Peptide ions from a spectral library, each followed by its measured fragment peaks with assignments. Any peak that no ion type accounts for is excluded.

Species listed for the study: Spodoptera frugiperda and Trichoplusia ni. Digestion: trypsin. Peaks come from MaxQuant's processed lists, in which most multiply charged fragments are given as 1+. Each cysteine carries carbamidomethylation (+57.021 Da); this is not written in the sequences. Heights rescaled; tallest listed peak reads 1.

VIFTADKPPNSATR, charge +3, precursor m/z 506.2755
-----
	120.081 0.24 <immonium F>
	145.097 0.03 <internal TA-CO>
	155.081 0.05 <internal TA-H2O>
	173.092 0.03 <internal TA>
	175.119 0.08 <y1>
	185.165 0.47 <a2>
	213.160 0.14 <b2>
	221.128 0.10 <internal FT-CO>
	231.113 0.08 <internal FT-H2O>
	244.129 0.11 <internal DK>
	249.123 0.07 <internal FT>
	288.119 0.04 <internal TAD>
	315.166 0.02 <internal ADK>
	434.236 0.02 <y4>
	435.187 0.03 <internal FTAD>
	645.331 0.20 <y6>
	724.375 0.02 <y7-H2O>
	725.359 0.06 <y7-NH3>
	742.384 1.00 <y7>
	853.457 0.01 <y8-NH3>
	870.478 0.13 <y8>
	985.505 0.06 <y9>
	1038.528 0.01 <y10-H2O>
	1056.543 0.08 <y10>
	1157.591 0.05 <y11>
	1286.646 0.03 <y12-H2O>
	1304.658 0.04 <y12>
-----
Confidence: very strong, 99%

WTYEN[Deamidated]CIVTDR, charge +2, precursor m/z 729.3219
-----
	136.076 0.54 <immonium Y>
	158.092 0.10 <y1-NH3>
	159.092 0.71 <immonium W>
	175.119 1.00 <y1>
	270.125 0.18 <b2-H2O>
	391.192 0.23 <y3>
	490.261 0.20 <y4>
	603.346 0.14 <y5>
	763.376 0.55 <y6>
	878.401 0.62 <y7>
	1007.447 0.29 <y8>
	1170.510 0.34 <y9>
-----
Confidence: very strong, 99%